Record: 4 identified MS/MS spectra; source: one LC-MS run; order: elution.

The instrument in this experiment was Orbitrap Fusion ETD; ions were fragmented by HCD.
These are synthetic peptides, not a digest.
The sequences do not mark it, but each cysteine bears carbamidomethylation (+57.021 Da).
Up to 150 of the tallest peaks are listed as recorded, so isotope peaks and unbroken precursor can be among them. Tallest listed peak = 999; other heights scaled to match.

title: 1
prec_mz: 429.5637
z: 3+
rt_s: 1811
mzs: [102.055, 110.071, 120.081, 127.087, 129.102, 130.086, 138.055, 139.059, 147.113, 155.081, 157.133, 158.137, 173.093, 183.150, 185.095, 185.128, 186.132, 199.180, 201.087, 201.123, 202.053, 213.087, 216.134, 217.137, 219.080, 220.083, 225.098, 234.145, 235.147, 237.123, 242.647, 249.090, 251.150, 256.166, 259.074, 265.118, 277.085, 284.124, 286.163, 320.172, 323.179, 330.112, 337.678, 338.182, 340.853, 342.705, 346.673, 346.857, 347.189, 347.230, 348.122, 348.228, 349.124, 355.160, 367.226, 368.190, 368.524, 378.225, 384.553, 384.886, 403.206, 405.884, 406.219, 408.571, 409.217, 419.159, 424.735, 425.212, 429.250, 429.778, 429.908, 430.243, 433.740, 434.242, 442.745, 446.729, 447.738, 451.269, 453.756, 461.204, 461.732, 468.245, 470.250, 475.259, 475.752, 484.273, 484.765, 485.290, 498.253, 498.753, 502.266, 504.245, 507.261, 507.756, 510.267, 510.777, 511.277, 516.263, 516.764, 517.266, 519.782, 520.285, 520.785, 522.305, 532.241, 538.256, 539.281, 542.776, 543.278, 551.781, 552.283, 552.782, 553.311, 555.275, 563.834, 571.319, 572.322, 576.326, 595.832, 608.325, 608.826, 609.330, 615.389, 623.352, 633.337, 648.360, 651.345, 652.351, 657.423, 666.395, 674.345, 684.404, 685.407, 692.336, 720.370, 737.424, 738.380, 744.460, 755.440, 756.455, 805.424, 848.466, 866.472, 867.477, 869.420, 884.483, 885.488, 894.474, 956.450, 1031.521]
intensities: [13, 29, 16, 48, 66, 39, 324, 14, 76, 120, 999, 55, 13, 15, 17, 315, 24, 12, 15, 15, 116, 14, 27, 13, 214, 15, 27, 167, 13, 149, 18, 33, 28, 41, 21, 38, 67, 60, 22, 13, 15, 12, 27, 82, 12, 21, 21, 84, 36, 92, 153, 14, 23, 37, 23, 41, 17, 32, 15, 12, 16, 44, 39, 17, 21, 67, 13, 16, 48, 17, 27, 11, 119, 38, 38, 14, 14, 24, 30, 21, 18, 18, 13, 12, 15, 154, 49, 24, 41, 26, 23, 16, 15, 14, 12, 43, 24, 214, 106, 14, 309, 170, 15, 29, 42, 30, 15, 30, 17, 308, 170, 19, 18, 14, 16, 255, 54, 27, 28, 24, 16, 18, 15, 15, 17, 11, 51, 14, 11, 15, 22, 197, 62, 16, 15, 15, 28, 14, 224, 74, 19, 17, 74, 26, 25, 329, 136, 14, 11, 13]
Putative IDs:
  ALAM(ox)EALSHLSK (confidence 99%)
Monoisotopic mass: 1285.6700 Da; Explained intensity: 73%; Observed mass: 1285.669 Da
Assignments:
* 102.055 = Imm-E
* 110.071 = Imm-H
* 129.102 = y1-H2O+
* 130.086 = y1-NH3+
* 147.113 = y1+
* 157.133 = a2+
* 158.137 = a2+ iso1
* 173.093 = EA-CO internal
* 185.128 = b2+
* 186.132 = b2+ iso1
* 201.087 = EA internal
* 201.123 = LS internal
* 216.134 = y2-H2O+
* 219.080 = AM(ox) internal
* 220.083 = AM(ox) internal iso1
* 225.098 = SH internal
* 234.145 = y2+
* 235.147 = y2+ iso1
* 242.647 = y4++
* 249.090 = M(ox)E-CO internal
* 251.150 = HL internal
* 256.166 = b3+
* 259.074 = M(ox)E-H2O internal
* 277.085 = M(ox)E internal
* 286.163 = y5++
* 320.172 = LSH-H2O internal
* 330.112 = AM(ox)E-H2O internal
* 338.182 = LSH internal
* 342.705 = y6++
* 347.230 = y3+
* 348.122 = AM(ox)E internal
* 348.228 = y3+ iso1
* 349.124 = AM(ox)E internal iso1
* 368.190 = y10+++
* 368.524 = y10+++ iso1
* 378.225 = y7++
* 405.884 = y11+++
* 406.219 = y11+++ iso1
* 409.217 = ALSH internal
* 419.159 = AM(ox)EA internal
* 425.212 = SHLS internal
* 433.740 = y8-H2O++
* 434.242 = y8-H2O++ iso1
* 442.745 = y8++
* 451.269 = LSHL internal
* 461.204 = LAM(ox)E internal
* 468.245 = b5-CH4SO+
* 504.245 = a5+
* 507.261 = y9-H2O++
* 507.756 = y9-H2O++ iso1
* 516.263 = y9++
* 516.764 = y9++ iso1
* 517.266 = y9++ iso2
* 519.782 = y10-CH4SO++
* 520.285 = y10-CH4SO++ iso1
* 520.785 = y10-CH4SO++ iso2
* 532.241 = b5+
* 539.281 = b6-CH4SO+
* 542.776 = y10-H2O++
* 543.278 = y10-H2O++ iso1
* 551.781 = y10++
* 552.283 = y10++ iso1
* 552.782 = y10++ iso2
* 553.311 = y5-H2O+
* 571.319 = y5+
* 572.322 = y5+ iso1
* 576.326 = y11-CH4SO++
* 608.325 = y11++
* 608.826 = y11++ iso1
* 609.330 = y11++ iso2
* 666.395 = y6-H2O+
* 684.404 = y6+
* 685.407 = y6+ iso1
* 737.424 = y7-H2O+
* 755.440 = y7+
* 756.455 = y7+ iso1
* 866.472 = y8-H2O+
* 867.477 = y8-H2O+ iso1
* 884.483 = y8+
* 885.488 = y8+ iso1
* 1031.521 = y9+

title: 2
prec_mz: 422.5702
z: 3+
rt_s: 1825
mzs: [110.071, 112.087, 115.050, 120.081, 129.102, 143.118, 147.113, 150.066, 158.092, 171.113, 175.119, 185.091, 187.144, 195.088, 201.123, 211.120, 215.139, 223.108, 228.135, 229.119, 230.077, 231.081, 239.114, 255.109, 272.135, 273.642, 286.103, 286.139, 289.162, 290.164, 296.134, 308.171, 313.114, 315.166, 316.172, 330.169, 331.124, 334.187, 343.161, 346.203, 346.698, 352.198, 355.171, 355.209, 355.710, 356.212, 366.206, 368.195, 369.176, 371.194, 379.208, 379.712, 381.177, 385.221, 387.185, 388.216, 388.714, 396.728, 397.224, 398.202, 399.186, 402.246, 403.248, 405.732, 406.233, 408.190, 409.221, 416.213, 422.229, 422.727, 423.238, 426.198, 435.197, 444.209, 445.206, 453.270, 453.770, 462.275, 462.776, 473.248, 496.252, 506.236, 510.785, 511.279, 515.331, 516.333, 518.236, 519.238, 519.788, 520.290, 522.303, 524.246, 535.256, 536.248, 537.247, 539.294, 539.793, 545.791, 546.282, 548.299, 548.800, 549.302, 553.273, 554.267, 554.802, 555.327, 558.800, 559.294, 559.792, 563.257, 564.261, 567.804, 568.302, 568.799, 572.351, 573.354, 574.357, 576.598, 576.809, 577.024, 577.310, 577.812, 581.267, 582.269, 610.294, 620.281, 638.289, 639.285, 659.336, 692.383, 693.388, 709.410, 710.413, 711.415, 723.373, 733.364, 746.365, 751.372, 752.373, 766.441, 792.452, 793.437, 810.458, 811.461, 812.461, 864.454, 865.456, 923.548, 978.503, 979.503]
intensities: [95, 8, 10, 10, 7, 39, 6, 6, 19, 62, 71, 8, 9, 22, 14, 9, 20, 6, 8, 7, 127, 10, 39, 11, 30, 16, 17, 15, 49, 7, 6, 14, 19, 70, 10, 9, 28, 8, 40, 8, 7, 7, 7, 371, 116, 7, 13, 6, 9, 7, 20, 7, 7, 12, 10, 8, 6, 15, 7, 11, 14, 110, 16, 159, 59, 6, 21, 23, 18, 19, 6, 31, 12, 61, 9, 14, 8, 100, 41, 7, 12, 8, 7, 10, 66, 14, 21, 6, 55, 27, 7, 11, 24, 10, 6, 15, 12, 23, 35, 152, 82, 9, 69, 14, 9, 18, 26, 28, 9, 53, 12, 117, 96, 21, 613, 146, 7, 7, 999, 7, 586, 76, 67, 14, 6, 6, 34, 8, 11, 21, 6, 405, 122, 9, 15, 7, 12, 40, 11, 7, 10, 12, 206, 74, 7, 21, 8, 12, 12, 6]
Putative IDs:
  IGGDLTHGIINR (confidence 99%)
Monoisotopic mass: 1264.6888 Da; Explained intensity: 85%; Observed mass: 1264.689 Da
Assignments:
* 110.071 = Imm-H
* 112.087 = Imm-R-NH3
* 115.050 = GG internal
* 143.118 = a2+
* 158.092 = y1-NH3+
* 171.113 = b2+
* 175.119 = y1+
* 187.144 = LT-CO internal
* 195.088 = HG internal
* 201.123 = DL-CO internal
* 211.120 = TH-CO internal
* 215.139 = LT internal
* 228.135 = b3+
* 229.119 = DL internal
* 230.077 = GGD internal
* 231.081 = GGD internal iso1
* 239.114 = TH internal
* 272.135 = y2-NH3+
* 286.139 = GDL internal
* 289.162 = y2+
* 290.164 = y2+ iso1
* 296.134 = THG internal
* 308.171 = HGI internal
* 315.166 = a4+
* 316.172 = a4+ iso1
* 330.169 = DLT internal
* 334.187 = LTH-H2O internal
* 343.161 = b4+
* 346.698 = y6-NH3++
* 352.198 = LTH internal
* 355.209 = y6++
* 355.710 = y6++ iso1
* 356.212 = y6++ iso2
* 385.221 = y3-NH3+
* 387.185 = GDLT internal
* 396.728 = y7-H2O++
* 397.224 = y7-H2O++ iso1
* 402.246 = y3+
* 403.248 = y3+ iso1
* 405.732 = y7++
* 406.233 = y7++ iso1
* 409.221 = LTHG internal
* 453.270 = y8-H2O++
* 453.770 = y8-H2O++ iso1
* 462.275 = y8++
* 462.776 = y8++ iso1
* 510.785 = y9-H2O++
* 511.279 = y9-NH3++
* 515.331 = y4+
* 516.333 = y4+ iso1
* 519.788 = y9++
* 520.290 = y9++ iso1
* 548.299 = y10++
* 548.800 = y10++ iso1
* 549.302 = y10++ iso2
* 555.327 = y5-NH3+
* 567.804 = y11-H2O++
* 568.302 = y11-H2O++ iso1
* 568.799 = y11-H2O++ iso2
* 572.351 = y5+
* 573.354 = y5+ iso1
* 574.357 = y5+ iso2
* 576.809 = y11++
* 577.310 = y11++ iso1
* 577.812 = y11++ iso2
* 692.383 = y6-NH3+
* 693.388 = y6-NH3+ iso1
* 709.410 = y6+
* 710.413 = y6+ iso1
* 711.415 = y6+ iso2
* 723.373 = a8+
* 733.364 = b8-H2O+
* 751.372 = b8+
* 752.373 = b8+ iso1
* 792.452 = y7-H2O+
* 793.437 = y7-NH3+
* 810.458 = y7+
* 811.461 = y7+ iso1
* 812.461 = y7+ iso2
* 864.454 = b9+
* 865.456 = b9+ iso1
* 923.548 = y8+

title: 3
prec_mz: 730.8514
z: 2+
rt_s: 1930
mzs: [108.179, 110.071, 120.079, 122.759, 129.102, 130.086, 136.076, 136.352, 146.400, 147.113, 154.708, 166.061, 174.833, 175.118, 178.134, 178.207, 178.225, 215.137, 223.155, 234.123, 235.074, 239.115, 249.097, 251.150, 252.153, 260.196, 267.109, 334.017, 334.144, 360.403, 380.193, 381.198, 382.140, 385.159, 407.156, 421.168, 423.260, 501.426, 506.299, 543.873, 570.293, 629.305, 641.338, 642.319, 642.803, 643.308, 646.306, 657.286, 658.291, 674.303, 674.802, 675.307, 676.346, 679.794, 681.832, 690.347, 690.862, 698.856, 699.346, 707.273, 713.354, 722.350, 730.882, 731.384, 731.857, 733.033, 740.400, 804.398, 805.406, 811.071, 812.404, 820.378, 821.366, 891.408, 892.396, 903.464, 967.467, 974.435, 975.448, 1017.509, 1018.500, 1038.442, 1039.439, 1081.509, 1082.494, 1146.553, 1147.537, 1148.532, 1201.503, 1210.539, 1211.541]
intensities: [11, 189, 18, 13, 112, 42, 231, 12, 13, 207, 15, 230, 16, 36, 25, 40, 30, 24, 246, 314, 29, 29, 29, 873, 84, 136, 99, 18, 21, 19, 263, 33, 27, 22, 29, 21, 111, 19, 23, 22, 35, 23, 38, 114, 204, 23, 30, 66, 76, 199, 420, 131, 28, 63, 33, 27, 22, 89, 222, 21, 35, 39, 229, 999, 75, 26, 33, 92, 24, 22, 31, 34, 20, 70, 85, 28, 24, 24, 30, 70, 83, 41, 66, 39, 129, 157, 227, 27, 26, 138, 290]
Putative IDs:
  LHENYYAM(ox)YLK (confidence 90%)
Monoisotopic mass: 1459.6806 Da; Explained intensity: 47%; Observed mass: 1459.688 Da
Assignments:
* 110.071 = Imm-H
* 129.102 = y1-H2O+
* 130.086 = y1-NH3+
* 136.076 = Imm-Y
* 147.113 = y1+
* 223.155 = a2+
* 239.115 = HE-CO internal
* 249.097 = HE-H2O internal
* 251.150 = b2+
* 252.153 = b2+ iso1
* 260.196 = y2+
* 267.109 = HE internal
* 380.193 = b3+
* 381.198 = b3+ iso1
* 382.140 = YAM(ox) internal
* 407.156 = ENY internal
* 423.260 = y3+
* 506.299 = y4-CH4SO+
* 570.293 = y4+
* 629.305 = a5+
* 641.338 = y5+
* 657.286 = b5+
* 674.303 = y10++
* 698.856 = p-CH4SO++
* 722.350 = p-NH3++
* 740.400 = y6-CH4SO+
* 804.398 = y6+
* 805.406 = y6+ iso1
* 820.378 = b6+
* 891.408 = b7+
* 903.464 = y7-CH4SO+
* 967.467 = y7+
* 974.435 = b8-CH4SO+
* 1017.509 = y8-CH4SO+
* 1018.500 = y8-CH4SO+ iso1
* 1038.442 = b8+
* 1081.509 = y8+
* 1146.553 = y9-CH4SO+
* 1201.503 = b9+
* 1210.539 = y9+

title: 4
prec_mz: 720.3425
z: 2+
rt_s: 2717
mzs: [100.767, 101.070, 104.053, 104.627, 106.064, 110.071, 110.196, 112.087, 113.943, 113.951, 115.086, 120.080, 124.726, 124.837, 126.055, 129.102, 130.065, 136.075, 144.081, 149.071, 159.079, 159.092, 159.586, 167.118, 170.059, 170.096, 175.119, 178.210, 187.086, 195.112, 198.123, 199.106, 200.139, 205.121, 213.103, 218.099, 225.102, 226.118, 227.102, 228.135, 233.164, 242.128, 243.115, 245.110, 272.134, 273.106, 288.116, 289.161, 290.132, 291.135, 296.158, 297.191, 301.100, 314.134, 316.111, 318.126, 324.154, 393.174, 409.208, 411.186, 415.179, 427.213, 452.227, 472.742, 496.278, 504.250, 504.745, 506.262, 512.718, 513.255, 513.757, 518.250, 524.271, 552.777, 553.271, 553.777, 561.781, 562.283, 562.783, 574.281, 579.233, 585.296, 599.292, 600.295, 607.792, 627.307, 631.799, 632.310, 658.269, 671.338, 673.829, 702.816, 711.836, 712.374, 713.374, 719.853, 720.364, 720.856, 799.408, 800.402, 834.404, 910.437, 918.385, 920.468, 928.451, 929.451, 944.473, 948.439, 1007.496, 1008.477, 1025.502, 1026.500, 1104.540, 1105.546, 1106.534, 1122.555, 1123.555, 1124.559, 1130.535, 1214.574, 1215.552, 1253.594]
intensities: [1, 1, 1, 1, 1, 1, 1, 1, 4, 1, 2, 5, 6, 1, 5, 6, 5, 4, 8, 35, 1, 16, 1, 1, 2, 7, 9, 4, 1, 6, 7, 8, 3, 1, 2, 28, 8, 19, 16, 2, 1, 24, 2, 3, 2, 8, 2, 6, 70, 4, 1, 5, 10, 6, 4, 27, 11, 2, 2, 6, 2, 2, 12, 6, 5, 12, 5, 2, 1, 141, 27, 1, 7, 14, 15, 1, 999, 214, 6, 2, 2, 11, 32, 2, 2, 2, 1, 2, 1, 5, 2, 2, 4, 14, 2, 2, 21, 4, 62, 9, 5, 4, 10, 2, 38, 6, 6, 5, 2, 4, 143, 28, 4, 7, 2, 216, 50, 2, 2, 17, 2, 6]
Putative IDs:
  WMPPESIFYNR (confidence 99%)
Monoisotopic mass: 1438.6704 Da; Explained intensity: 87%; Observed mass: 1438.670 Da
Assignments:
* 104.053 = Imm-M
* 112.087 = Imm-R-NH3
* 120.080 = Imm-F
* 136.075 = Imm-Y
* 159.092 = Imm-W
* 167.118 = PP-CO internal
* 175.119 = y1+
* 195.112 = PP internal
* 199.106 = PE-CO internal
* 227.102 = PE internal
* 272.134 = y2-NH3+
* 289.161 = y2+
* 290.132 = a2+
* 291.135 = a2+ iso1
* 314.134 = PES internal
* 318.126 = b2+
* 324.154 = PPE internal
* 411.186 = PPES internal
* 415.179 = b3+
* 427.213 = PESI internal
* 452.227 = y3+
* 504.250 = y8-H2O++
* 504.745 = y8-NH3++
* 513.255 = y8++
* 513.757 = y8++ iso1
* 524.271 = PPESI internal
* 552.777 = y9-H2O++
* 553.271 = y9-NH3++
* 553.777 = y9-NH3++ iso1
* 561.781 = y9++
* 562.283 = y9++ iso1
* 562.783 = y9++ iso2
* 574.281 = PESIF internal
* 599.292 = y4+
* 600.295 = y4+ iso1
* 627.307 = y10++
* 671.338 = PPESIF internal
* 712.374 = y5+
* 713.374 = y5+ iso1
* 799.408 = y6+
* 800.402 = y6+ iso1
* 910.437 = y7-H2O+
* 928.451 = y7+
* 929.451 = y7+ iso1
* 1007.496 = y8-H2O+
* 1008.477 = y8-NH3+
* 1025.502 = y8+
* 1026.500 = y8+ iso1
* 1104.540 = y9-H2O+
* 1122.555 = y9+
* 1123.555 = y9+ iso1
* 1124.559 = y9+ iso2
* 1253.594 = y10+